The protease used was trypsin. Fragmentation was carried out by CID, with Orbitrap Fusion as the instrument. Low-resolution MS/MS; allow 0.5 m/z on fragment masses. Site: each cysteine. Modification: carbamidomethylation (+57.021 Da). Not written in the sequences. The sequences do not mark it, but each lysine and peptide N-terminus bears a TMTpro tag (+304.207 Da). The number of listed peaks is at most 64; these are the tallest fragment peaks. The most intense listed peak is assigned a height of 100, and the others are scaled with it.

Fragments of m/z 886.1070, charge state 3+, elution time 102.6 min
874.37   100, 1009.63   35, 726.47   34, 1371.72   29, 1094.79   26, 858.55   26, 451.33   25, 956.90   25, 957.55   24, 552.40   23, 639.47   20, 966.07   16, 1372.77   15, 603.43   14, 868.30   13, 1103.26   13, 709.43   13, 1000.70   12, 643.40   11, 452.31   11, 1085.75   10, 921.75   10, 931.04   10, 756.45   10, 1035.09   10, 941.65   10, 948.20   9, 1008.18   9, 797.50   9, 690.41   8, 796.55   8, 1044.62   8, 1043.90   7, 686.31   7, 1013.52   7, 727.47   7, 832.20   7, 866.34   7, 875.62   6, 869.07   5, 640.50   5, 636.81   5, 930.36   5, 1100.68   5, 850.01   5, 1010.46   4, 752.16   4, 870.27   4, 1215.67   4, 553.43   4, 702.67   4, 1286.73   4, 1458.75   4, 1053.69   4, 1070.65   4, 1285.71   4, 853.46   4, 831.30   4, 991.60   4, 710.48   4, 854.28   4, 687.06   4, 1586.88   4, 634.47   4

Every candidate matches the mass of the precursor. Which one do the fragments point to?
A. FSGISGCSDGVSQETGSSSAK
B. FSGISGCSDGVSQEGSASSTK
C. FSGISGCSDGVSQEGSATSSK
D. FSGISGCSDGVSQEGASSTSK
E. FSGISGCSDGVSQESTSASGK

Choice B, FSGISGCSDGVSQEGSASSTK.

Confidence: 0.99
Annotated peaks:
ion	m/z
y1	451.33
y2	552.40
y3	639.47
y4	726.47
y5	797.50
y7	941.65
y8	1070.65
y10	1285.71
y10++	643.40
y20++	1103.26
b4	709.43
b5	796.55
b6	853.46
b7	1013.52
b8	1100.68
b9	1215.67
b10++	636.81
b11	1371.72
b11++	686.31
b12	1458.75
b13	1586.88
b14++	858.55
b16++	930.36
b18++	1009.63
y10-H2O++	634.47
b17-H2O++	956.90
b18-H2O++	1000.70
y2 isotope	553.43
y3 isotope	640.50
b4 isotope	710.48
y4 isotope	727.47
b11 isotope	1372.77